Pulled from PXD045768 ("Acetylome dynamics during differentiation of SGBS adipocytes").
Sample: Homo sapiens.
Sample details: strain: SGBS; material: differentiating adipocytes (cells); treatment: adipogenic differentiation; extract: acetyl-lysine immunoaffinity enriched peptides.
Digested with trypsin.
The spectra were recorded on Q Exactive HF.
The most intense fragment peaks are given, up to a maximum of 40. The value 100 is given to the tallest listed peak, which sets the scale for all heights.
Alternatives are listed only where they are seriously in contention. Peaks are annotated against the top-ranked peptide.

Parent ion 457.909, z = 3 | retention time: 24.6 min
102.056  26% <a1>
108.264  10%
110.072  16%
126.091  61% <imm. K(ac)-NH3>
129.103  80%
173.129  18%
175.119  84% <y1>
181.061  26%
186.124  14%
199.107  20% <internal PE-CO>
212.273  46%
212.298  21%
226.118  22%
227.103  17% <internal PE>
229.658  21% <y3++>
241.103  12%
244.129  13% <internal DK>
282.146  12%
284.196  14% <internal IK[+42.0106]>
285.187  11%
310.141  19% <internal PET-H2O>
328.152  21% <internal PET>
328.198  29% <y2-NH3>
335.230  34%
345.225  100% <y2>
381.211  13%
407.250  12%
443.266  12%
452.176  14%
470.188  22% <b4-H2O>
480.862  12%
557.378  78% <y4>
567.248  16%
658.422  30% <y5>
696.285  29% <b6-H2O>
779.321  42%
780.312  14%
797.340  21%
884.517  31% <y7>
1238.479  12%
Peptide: EDDKPETVIK[+42.0106]R [0.99]
Modified residues: acetylation on K10; Chemical formula: C58H98N16O22; Calculated monoisotopic mass: 1370.7042 Da; Explained intensity: 56%; Bond coverage: 6 of 10; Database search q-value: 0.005; Source protein: GTP:AMP phosphotransferase AK3, mitochondrial (AK3, Q9UIJ7); Order not shown by the fragments: E1-K4, P5-E6